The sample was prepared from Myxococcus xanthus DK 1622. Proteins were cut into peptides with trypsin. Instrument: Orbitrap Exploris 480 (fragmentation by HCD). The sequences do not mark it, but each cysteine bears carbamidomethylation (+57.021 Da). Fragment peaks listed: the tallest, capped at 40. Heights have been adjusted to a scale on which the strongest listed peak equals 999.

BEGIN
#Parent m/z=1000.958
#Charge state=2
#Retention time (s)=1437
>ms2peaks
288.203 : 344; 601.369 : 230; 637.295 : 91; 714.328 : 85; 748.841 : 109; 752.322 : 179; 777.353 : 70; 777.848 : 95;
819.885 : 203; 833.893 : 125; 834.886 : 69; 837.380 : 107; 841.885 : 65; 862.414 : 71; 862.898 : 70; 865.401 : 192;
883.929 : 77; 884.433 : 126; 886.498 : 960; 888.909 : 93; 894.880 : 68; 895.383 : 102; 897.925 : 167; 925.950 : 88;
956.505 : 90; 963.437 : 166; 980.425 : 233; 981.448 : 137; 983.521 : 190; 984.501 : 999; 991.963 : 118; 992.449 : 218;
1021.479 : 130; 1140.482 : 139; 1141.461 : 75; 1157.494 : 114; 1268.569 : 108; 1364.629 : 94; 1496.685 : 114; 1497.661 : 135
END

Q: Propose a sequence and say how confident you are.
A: LVDGDHDIDCKIDGIGAMG, 0.99

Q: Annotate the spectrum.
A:
* 637.30 = b(6)
* 748.84 = b(13) 2+
* 752.32 = b(7)
* 777.35 = b(14) 2+
* 777.85 = b(14) 2+ isotope
* 833.89 = b(15) 2+
* 837.38 = y(16) 2+
* 862.41 = b(16) 2+
* 865.40 = b(8)
* 888.91 = b(17)-H2O 2+
* 894.88 = y(17) 2+
* 895.38 = y(17) 2+ isotope
* 897.93 = b(17) 2+
* 963.44 = b(18) 2+
* 980.43 = b(9)
* 991.96 = p-H2O 2+
* 992.45 = p-NH3 2+
* 1021.48 = y(10)
* 1140.48 = b(10)
* 1268.57 = b(11)
* 1364.63 = y(13)
* 1496.69 = b(13)

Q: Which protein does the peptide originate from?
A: Protein YjdM (MXAN_6155, Q1CZ87), residues 86 to 104.